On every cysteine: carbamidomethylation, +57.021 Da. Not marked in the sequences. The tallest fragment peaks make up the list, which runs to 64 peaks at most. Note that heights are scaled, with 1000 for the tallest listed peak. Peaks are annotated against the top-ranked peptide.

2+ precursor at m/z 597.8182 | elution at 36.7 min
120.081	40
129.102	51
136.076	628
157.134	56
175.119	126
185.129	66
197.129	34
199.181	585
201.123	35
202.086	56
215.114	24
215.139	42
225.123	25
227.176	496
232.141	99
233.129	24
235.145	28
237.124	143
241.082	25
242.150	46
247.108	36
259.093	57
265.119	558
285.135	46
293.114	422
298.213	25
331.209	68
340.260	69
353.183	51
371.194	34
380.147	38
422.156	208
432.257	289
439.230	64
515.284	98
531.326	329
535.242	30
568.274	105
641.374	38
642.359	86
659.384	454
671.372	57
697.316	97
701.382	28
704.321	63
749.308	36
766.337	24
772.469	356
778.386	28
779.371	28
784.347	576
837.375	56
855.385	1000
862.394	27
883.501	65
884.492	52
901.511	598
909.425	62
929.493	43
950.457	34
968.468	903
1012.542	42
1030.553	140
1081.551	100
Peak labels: 136.076 = imm. Y | 157.134 = internal IA-CO | 175.119 = y1 | 185.129 = internal IA | 199.181 = a2 | 227.176 = b2 | 237.124 = internal TY-CO | 241.082 = internal EE-H2O | 247.108 = internal TY-H2O | 259.093 = internal EE | 265.119 = internal TY | 298.213 = internal LIA | 340.260 = b3 | 439.230 = y3 | 568.274 = y4 | 697.316 = y5 | 766.337 = y6-H2O | 784.347 = y6 | 837.375 = y7-H2O | 855.385 = y7 | 950.457 = y8-H2O | 968.468 = y8 | 1081.551 = y9
Candidate: LLIASEETYR (90%)
PTMs: none; Chemical formula: C53H87N13O18; Theoretical neutral mass: 1193.6292 Da; Error: -6.2 ppm; Intensity explained: 57%; Backbone bonds with an ion: 8 of 9; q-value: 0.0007
Probably co-isolated: YEELQVTVGR, charge 2, m/z 597.31; its peaks: 232.141 = y2 | 293.114 = b2 | 331.209 = y3 | 422.156 = b3 | 432.257 = y4 | 531.326 = y5 | 535.242 = b4 | 659.384 = y6 | 772.469 = y7 | 901.511 = y8 | 1030.553 = y9

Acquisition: Enzymatic digestion was performed using trypsin. The instrument was Orbitrap Fusion Lumos.